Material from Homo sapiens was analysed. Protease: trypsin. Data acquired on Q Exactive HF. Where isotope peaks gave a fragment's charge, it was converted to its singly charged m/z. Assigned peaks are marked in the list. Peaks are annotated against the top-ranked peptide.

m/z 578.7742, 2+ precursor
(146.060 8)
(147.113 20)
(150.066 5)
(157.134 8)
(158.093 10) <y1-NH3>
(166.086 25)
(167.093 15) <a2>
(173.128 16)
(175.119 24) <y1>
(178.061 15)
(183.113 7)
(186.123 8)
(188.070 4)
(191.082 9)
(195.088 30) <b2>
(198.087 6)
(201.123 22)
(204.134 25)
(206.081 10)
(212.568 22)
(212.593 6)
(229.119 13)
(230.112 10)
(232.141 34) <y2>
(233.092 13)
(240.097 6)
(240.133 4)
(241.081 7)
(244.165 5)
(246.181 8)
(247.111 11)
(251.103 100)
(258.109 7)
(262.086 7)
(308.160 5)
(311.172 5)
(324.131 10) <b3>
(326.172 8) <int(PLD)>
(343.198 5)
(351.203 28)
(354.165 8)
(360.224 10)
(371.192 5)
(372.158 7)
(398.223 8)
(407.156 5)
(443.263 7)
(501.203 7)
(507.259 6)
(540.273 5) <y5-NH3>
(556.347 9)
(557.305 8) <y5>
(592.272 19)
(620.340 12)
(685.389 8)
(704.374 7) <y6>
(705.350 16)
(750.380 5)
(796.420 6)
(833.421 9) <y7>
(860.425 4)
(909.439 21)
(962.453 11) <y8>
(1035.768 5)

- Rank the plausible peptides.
  GHEEFPLDGR (secure)